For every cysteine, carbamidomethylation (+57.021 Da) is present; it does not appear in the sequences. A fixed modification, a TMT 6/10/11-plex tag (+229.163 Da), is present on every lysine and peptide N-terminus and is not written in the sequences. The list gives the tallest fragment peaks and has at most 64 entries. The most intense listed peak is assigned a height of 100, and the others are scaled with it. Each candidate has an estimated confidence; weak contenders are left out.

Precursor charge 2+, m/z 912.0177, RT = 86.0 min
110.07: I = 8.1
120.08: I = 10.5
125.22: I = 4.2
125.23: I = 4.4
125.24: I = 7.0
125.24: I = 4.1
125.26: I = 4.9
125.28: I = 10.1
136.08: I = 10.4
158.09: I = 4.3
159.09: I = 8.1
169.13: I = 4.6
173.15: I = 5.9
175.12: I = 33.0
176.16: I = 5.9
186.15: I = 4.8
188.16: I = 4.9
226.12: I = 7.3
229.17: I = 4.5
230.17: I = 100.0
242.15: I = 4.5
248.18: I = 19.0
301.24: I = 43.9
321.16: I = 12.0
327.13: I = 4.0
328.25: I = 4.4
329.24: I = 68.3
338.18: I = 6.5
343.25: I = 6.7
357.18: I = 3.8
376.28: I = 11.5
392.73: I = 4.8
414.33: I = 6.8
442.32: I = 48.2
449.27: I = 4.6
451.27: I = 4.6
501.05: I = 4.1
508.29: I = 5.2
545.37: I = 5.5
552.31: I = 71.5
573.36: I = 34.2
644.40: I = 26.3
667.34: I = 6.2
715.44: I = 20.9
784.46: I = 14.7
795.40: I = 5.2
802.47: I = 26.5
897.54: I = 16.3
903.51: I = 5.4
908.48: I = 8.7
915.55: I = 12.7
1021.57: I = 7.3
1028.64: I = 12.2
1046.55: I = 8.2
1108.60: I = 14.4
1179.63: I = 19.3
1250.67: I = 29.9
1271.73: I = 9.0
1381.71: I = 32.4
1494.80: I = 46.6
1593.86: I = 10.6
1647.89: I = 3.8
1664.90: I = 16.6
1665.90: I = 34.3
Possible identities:
- VLMAASILQDTLYR, probability 99%
Theoretical neutral mass: 1822.0225 Da
Error: -0.9 ppm
Explained intensity: 76%
Bonds covered: 13 of 13
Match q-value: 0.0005
Source protein: proteasome endopeptidase complex (psmb13a, A0A8C5FP50)
Protein's organism: Gadus morhua
Order not shown by the fragments: none
Ions assigned:
tag ion: 230.17
y4: 552.31
b1: 329.24
b2: 442.32
y13: 1494.80
a1: 301.24
b3: 573.36
y1: 175.12
y12: 1381.71
y11: 1250.67
b6: 802.47
b4: 644.40
b5: 715.44
y10: 1179.63
b7-H2O: 897.54
b6-H2O: 784.46
y9: 1108.60
b7: 915.55
b8: 1028.64
y2-NH3: 321.16
imm. Y: 136.08
b10: 1271.73
y7: 908.48
y8: 1021.57
a2: 414.33
y2: 338.18
y5: 667.34
a3: 545.37
precursor-NH3 2+: 903.51
y6: 795.40
y3: 451.27
internal-LQ: 242.15
y1-NH3: 158.09
internal-LQD: 357.18

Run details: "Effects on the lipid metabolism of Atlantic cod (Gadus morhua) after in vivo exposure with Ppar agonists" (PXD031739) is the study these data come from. organism=Gadus morhua. Sample details: material: liver. The protease here was trypsin. Data were collected with HCD fragmentation on Q Exactive.